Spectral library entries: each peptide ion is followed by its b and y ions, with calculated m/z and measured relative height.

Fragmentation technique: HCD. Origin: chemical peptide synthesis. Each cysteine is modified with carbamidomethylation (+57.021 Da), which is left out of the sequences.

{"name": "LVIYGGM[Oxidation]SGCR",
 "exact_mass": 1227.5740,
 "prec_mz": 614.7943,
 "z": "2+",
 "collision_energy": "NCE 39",
 "mass": [175.119, 213.160, 326.244, 335.150, 342.134, 392.171, 452.176, 479.203, 626.238, 683.260, 740.281, 903.345, 1016.429],
 "rel": [13, 100, 6, 2, 1, 11, 3, 17, 2, 9, 46, 31, 11],
 "label": ["y1", "b2", "b3", "y2", "y6++", "y3", "y8++", "y4", "y5", "y6", "y7", "y8", "y9"]}

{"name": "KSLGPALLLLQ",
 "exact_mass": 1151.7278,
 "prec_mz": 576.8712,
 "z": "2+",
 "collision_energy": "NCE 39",
 "mass": [147.076, 242.150, 260.160, 329.218, 554.330, 667.414, 780.498, 893.582, 1006.666],
 "rel": [100, 2, 34, 2, 6, 21, 46, 36, 6],
 "label": ["y1", "b5++", "y2", "b3", "b6", "b7", "b8", "b9", "b10"]}

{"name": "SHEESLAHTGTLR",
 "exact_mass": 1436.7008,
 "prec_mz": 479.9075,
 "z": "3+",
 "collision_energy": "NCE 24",
 "mass": [175.119, 225.098, 342.693, 354.141, 378.212, 434.754, 446.201, 446.272, 478.270, 496.725, 542.791, 547.320, 607.312, 683.299, 684.379, 754.337],
 "rel": [4, 61, 26, 11, 4, 4, 32, 19, 7, 14, 20, 54, 100, 5, 5, 27],
 "label": ["y1", "b2", "y6++", "b3", "y7++", "y8++", "b8++", "y4", "y9++", "b9++", "y10++", "y5", "y11++", "b6", "y6", "b7"]}

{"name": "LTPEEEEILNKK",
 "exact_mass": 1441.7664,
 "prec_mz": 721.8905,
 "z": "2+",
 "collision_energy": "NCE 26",
 "mass": [215.139, 389.251, 502.335, 614.825, 665.348, 873.504, 1002.547, 1228.642],
 "rel": [6, 1, 1, 100, 6, 1, 2, 8],
 "label": ["b2", "y3", "y4", "y10++", "y11++", "y7", "y8", "y10"]}

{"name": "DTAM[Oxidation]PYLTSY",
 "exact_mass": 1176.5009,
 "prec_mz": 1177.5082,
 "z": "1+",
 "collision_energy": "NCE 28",
 "mass": [269.113, 288.119, 370.161, 435.154, 483.245, 532.207, 646.308, 695.271, 743.361, 808.355, 890.396, 909.402, 961.434, 996.434],
 "rel": [3, 16, 2, 51, 5, 6, 1, 32, 100, 33, 7, 17, 1, 6],
 "label": ["y2", "b3", "y3", "b4", "y4", "b5", "y5", "b6", "y6", "b7", "y7", "b8", "y8", "b9"]}